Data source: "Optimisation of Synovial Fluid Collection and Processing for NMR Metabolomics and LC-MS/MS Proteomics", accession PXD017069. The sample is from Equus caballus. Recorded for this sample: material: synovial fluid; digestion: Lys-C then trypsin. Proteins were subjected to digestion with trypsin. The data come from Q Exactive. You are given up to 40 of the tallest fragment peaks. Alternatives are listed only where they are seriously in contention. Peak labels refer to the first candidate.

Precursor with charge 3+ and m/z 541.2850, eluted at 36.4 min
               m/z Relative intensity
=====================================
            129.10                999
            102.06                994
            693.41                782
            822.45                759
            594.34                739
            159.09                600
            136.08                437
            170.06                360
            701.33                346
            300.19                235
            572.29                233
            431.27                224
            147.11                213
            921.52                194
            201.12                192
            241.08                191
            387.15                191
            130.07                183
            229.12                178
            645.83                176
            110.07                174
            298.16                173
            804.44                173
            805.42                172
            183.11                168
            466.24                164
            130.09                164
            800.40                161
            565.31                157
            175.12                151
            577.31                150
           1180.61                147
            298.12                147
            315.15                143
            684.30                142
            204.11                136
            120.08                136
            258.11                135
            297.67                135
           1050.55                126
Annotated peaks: 147.11: y1, 431.27: y3, 594.34: y4, 297.67: y4^2, 693.41: y5, 822.45: y6, 921.52: y7, 1050.55: y8, 572.29: b4, 701.33: b5, 800.40: b6, 129.10: y1-H2O, 130.09: y1-NH3, 577.31: y4-NH3, 804.44: y6-H2O, 805.42: y6-NH3, 645.83: y10-NH3^2, 298.16: b2-NH3, 684.30: b5-NH3, 201.12: int. EV-CO, 229.12: int. EV, 258.11: int. QE, 315.15: int. WQ, 387.15: int. QEE, 102.06: immonium E, 136.08: immonium Y, 159.09: immonium W
Top candidate: KWQEEVEVYRQK, probability 99%
Modified residues: none | Molecular formula: C73H112N20O22 | Monoisotopic mass: 1620.8260 Da | Precursor error: +4.4 ppm | Explained intensity: 79% | Bonds covered: 7 of 11 | Source protein: Apolipoprotein A-I (APOA1, A0A9L0RR06) | Location: 130-141 | Organism: Equus caballus | Precursor neutral mass: 1620.833 Da | Residues the ladder does not order: K1-E4, R10-Q11